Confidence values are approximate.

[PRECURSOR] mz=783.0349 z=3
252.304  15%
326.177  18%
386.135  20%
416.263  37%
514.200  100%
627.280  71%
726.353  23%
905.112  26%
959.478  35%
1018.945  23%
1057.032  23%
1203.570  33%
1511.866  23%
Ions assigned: 416.263 -> y3 +LQR | 959.478 -> y8 | 1203.570 -> y10 +ED | 386.135 -> b3 +C[+39.9949]LE | 514.200 -> b4 +Q | 627.280 -> b5 +L | 726.353 -> b6 +V
ID: C[+39.9949]LEQLVFGDVEDDEDALLQR, probability 40%; or something else, probability 60%
Measured neutral mass: 2346.083 Da

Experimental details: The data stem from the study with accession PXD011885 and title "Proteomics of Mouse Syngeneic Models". The sample is from Mus musculus. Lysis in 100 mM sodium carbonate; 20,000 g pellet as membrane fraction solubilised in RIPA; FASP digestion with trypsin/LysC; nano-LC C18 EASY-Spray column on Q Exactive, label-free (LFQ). Proteins were proteolysed with trypsin. Note that the data were acquired on Q Exactive with HCD fragmentation.